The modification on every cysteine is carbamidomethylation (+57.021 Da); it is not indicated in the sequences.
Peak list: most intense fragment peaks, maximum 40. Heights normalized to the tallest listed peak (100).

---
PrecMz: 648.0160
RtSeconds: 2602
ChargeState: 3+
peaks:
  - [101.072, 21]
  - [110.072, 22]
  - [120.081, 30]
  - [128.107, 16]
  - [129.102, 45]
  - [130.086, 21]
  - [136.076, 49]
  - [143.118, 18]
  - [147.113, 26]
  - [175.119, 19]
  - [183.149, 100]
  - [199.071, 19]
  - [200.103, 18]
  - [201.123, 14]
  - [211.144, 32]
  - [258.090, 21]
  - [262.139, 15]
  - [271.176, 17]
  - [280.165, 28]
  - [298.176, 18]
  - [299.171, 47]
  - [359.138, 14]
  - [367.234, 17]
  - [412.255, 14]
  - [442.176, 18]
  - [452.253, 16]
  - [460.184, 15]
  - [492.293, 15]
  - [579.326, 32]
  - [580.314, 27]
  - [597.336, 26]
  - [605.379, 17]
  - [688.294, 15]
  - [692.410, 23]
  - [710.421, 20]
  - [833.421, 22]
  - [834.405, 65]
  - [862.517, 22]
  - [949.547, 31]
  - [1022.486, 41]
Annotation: 147.113 (y1) | 262.139 (y2) | 834.405 (y7) | 1022.486 (y9) | 200.103 (b2) | 299.171 (b3) | 412.255 (b4) | 597.336 (b7) | 710.421 (b8) | 129.102 (y1-H2O) | 130.086 (y1-NH3) | 452.253 (b5-NH3) | 579.326 (b7-H2O) | 580.314 (b7-NH3) | 692.410 (b8-H2O) | 101.072 (a1) | 271.176 (a3) | 183.149 (int(LP-CO)) | 201.123 (int(IS)) | 211.144 (int(LP)) | 258.090 (int(PC)) | 280.165 (int(PIS-H2O)) | 298.176 (int(PIS)) | 359.138 (int(TPC)) | 460.184 (int(TPCT)) | 688.294 (int(PCTTIN[Deamidated]))
Peptide candidates:
* QAVLGAGLPISTPCTTIN[Deamidated]K	confident
Matched intensity: 70%
Backbone bonds with an ion: 9 of 18
Protein match: Acetyl-CoA acetyltransferase, mitochondrial (ACAT1, P24752)
Residues: 106-124
Precursor neutral mass: 1941.026 Da

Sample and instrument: In terms of species, the sample is from Homo sapiens. Sample conditions: material: ejaculated spermatozoa. The protein sample was treated with trypsin for digestion. The peptide ions were fragmented by HCD.